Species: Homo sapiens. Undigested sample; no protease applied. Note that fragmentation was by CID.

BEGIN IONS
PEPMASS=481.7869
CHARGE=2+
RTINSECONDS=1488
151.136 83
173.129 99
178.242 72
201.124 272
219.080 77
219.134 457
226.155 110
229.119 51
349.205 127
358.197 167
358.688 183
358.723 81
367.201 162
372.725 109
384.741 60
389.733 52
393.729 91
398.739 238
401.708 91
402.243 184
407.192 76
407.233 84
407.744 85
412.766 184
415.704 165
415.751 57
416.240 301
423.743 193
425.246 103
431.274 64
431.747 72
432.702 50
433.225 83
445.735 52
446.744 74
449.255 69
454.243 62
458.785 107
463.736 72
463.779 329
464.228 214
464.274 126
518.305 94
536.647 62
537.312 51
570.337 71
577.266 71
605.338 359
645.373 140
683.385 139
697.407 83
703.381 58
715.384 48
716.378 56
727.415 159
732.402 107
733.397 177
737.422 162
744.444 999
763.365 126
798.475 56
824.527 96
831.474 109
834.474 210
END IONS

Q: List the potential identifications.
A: KPKGYAVSL, 99%

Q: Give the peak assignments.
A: 744.444 [b7], 219.134 [y2], 416.240 [b8++], 201.124 [y2-H2O], 834.474 [y8], 737.422 [y7], 727.415 [b7-NH3], 645.373 [b6], 226.155 [b2], 372.725 [b7++], 831.474 [b8], 407.233 [b8-H2O++]

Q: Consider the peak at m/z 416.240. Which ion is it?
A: Peak m/z 416.240 -> b8++: the first 8 residues (KPKGYAVS), charge 2+.